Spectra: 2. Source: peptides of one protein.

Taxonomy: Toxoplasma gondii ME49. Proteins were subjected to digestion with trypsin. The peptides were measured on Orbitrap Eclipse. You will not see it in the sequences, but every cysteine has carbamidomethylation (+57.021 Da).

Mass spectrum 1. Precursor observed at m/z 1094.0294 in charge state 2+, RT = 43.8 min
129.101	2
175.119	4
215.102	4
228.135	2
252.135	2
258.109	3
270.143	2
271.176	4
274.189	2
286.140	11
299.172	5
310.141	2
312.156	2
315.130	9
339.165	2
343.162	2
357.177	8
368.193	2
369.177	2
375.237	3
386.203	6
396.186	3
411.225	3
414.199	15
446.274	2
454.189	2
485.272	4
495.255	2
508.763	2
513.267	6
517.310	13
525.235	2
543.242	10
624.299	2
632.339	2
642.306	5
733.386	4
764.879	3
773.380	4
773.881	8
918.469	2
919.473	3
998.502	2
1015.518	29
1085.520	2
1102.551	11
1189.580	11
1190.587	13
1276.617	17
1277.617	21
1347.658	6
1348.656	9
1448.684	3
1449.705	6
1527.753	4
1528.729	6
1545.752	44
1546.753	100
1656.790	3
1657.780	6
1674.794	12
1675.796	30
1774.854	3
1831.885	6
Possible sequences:
#1 VDAAGVEPTASSSPGQTDAATVR - 99%
Annotated peaks: 175.119 = y1, 274.189 = y2, 375.237 = y3, 446.274 = y4, 517.310 = y5, 632.339 = y6, 733.386 = y7, 918.469 = y9, 1015.518 = y10, 1102.551 = y11, 1189.580 = y12, 1276.617 = y13, 1347.658 = y14, 1448.684 = y15, 1545.752 = y16, 773.380 = y16^2, 1674.794 = y17, 215.102 = b2, 286.140 = b3, 357.177 = b4, 414.199 = b5, 513.267 = b6, 642.306 = b7, 1085.520 = b12, 998.502 = y10-17, 1527.753 = y16-18, 1528.729 = y16-17, 1656.790 = y17-18, 1657.780 = y17-17, 339.165 = b4-18, 396.186 = b5-18, 495.255 = b6-18, 624.299 = b7-18, 386.203 = a5, 485.272 = a6, 228.135 = AGV internal, 252.135 = PTA-18 internal, 258.109 = DAA internal, 270.143 = PTA internal, 299.172 = AAGV internal, 315.130 = DAAG internal, 773.881 = y16^2 13C, 1190.587 = y12 13C, 1277.617 = y13 13C, 1348.656 = y14 13C

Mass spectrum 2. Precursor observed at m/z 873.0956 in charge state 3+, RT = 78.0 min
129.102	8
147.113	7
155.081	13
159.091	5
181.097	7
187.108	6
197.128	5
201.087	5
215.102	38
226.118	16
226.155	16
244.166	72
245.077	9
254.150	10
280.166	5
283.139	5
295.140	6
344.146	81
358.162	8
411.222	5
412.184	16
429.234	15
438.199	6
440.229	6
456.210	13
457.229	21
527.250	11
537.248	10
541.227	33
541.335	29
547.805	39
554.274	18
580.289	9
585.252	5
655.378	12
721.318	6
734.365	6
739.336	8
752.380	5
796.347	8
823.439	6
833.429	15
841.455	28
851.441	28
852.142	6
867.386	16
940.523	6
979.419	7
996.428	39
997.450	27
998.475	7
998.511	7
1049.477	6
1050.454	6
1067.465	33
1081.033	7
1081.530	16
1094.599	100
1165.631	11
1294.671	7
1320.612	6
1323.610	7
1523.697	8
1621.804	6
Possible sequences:
#1 VDEIPQGEEPTGAEAPGVWNPTVPK - 99%
Annotated peaks: 147.113 = y1, 244.166 = y2, 541.335 = y5, 655.378 = y6, 841.455 = y7, 940.523 = y8, 1094.599 = y10, 547.805 = y10^2, 1165.631 = y11, 1294.671 = y12, 1081.033 = y21^2, 215.102 = b2, 344.146 = b3, 457.229 = b4, 554.274 = b5, 997.450 = b9, 1323.610 = b13, 1523.697 = b15, 129.102 = y1-18, 226.155 = y2-18, 823.439 = y7-18, 187.108 = a2, 429.234 = a4, 155.081 = PG internal, 197.128 = VP internal, 201.087 = AE internal, 226.118 = PQ internal, 245.077 = DE internal, 254.150 = PGV internal, 283.139 = PQG internal, 358.162 = DEI internal, 412.184 = PQGE internal, 440.229 = PGVW internal, 456.210 = PTGAE internal, 527.250 = PTGAEA internal, 541.227 = PQGEE internal, 159.091 = Imm-W, 1081.530 = y21^2 13C

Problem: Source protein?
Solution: AT hook motif domain-containing protein (TGME49_278750, S8ESJ7).

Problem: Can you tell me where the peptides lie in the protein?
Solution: VDAAGVEPTASSSPGQTDAATVR (142-164), VDEIPQGEEPTGAEAPGVWNPTVPK (255-279).

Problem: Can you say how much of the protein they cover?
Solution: 8% coverage, from 48 of 599 residues.